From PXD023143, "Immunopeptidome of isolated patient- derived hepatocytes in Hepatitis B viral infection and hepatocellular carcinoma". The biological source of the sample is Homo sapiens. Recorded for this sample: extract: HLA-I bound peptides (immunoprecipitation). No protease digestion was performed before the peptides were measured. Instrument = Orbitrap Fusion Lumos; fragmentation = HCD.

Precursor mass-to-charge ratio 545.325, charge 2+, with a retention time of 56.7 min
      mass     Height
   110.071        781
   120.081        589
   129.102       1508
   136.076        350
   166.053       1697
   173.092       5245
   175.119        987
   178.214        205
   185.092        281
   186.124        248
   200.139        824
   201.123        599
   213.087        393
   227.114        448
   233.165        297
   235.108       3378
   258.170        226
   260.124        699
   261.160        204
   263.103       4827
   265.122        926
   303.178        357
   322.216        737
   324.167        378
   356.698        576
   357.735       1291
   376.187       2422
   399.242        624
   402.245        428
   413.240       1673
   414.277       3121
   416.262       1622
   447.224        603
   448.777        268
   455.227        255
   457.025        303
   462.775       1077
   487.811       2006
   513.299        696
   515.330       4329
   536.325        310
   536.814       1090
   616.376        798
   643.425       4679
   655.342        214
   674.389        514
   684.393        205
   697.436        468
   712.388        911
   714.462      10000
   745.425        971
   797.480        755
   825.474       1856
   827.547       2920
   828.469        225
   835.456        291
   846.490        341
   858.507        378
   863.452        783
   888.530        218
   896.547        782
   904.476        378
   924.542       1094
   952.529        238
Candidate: DFIAKVIQR
ID confidence: 99%
Modified residues: none; Chemical formula: C50H84N14O13; Calculated mass: 1088.6342 Da; Matched intensity: 61%; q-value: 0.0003; Protein match: Collagen alpha-3(VI) chain (COL6A3, P12111); Observed mass: 1088.635 Da
Assigned peaks: 175.119 y1; 303.178 y2; 416.262 y3; 515.330 y4; 258.170 y4^2+; 643.425 y5; 322.216 y5^2+; 714.462 y6; 357.735 y6^2+; 827.547 y7; 414.277 y7^2+; 487.811 y8^2+; 263.103 b2; 376.187 b3; 447.224 b4; 674.389 b6; 697.436 y6-NH3; 235.108 a2; 536.814 p-NH3^2+; 200.139 internal AK; 233.165 internal FI-CO; 261.160 internal FI; 120.081 F immonium
Probably co-isolated: ETLETIINR, 2+, precursor 544.80. Ions: 402.245 y3; 616.376 y5; 745.425 y6; 858.507 y7